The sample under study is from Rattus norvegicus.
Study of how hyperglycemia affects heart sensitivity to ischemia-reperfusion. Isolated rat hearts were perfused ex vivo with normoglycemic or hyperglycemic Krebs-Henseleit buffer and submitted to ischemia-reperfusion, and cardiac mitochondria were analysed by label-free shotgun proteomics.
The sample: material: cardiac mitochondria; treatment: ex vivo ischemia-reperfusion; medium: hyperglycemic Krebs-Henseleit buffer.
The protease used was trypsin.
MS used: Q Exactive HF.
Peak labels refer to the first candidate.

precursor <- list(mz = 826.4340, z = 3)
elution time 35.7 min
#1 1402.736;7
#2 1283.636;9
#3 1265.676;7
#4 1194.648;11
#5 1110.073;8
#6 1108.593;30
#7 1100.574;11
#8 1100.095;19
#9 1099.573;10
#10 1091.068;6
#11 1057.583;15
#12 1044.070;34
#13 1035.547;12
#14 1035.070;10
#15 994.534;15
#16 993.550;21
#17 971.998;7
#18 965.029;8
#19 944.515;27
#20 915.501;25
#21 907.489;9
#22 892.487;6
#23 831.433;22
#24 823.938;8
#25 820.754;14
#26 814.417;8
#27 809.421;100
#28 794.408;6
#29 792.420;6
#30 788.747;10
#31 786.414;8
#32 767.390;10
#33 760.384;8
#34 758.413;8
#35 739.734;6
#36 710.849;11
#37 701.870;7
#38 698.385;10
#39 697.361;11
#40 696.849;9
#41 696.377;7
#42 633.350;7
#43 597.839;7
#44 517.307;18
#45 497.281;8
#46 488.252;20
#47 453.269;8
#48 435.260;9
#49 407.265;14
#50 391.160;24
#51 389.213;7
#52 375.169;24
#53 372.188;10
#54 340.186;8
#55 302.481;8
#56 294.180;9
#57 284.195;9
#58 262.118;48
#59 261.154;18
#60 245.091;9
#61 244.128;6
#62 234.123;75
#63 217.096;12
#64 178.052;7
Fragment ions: y2 +NK = 261.154, y3 +Q = 389.213, y4 +K = 517.307, y6 +QD = 760.384, y7 +A = 831.433, y8 +L = 944.515, y9 +L = 1057.583, y10 +H = 1194.648, y10²⁺ = 597.839, y11 +A = 1265.676, y11²⁺ = 633.350, y12 +H = 1402.736, y12²⁺ = 701.870, y13²⁺ +L = 758.413, y16²⁺ +GKE = 915.501, y17²⁺ +V = 965.029, y18²⁺ +G = 993.550, y19²⁺ +T = 1044.070, y19³⁺ = 696.377, y20²⁺ +E = 1108.593, b2 +NF = 262.118, b3 +E = 391.160, b12 = 1283.636, b13²⁺ +H = 710.849, b14²⁺ +L = 767.390, b15²⁺ +L = 823.938, y2-NH3 = 244.128, y3-NH3 = 372.188, y7-NH3 = 814.417, y19-H2O²⁺ = 1035.070, y19-NH3²⁺ = 1035.547, y20-H2O²⁺ = 1099.573, y20-NH3²⁺ = 1100.095, b2-NH3 = 245.091, b18-H2O²⁺ = 971.998, b20-NH3²⁺ = 1100.574, a2 = 234.123, prec-NH3³⁺ = 820.754
Proposed peptides:
- NFETGVGKELHAHLLAQDKQNK (confidence 0.99)
Modified residues: none
Calculated monoisotopic mass: 2476.2823 Da
Precursor mass error: -0.8 ppm
From protein: Carnitine O-palmitoyltransferase 2, mitochondrial (Cpt2, P18886)
Location: 86-107
Taxon: Rattus norvegicus